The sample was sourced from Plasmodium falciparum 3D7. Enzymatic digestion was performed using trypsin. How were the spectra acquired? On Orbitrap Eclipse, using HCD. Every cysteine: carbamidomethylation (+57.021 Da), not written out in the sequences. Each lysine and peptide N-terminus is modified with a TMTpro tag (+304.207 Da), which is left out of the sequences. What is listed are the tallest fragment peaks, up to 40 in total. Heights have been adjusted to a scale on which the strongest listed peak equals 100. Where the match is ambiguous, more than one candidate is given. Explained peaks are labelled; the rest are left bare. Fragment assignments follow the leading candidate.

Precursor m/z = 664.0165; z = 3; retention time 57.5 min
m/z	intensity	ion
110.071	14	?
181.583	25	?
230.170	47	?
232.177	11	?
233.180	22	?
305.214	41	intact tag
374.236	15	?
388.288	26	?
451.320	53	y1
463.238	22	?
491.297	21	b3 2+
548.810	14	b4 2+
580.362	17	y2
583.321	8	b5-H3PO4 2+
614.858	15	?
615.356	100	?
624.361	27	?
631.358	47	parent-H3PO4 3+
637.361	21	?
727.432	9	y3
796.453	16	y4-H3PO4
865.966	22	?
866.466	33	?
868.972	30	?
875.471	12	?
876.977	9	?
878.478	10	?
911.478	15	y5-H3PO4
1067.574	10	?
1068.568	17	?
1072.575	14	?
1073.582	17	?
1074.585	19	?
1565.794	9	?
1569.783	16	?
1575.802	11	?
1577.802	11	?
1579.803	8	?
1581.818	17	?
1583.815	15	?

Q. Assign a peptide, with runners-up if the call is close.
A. KEDDS[Phospho]FEK
Chance of being right: 0.99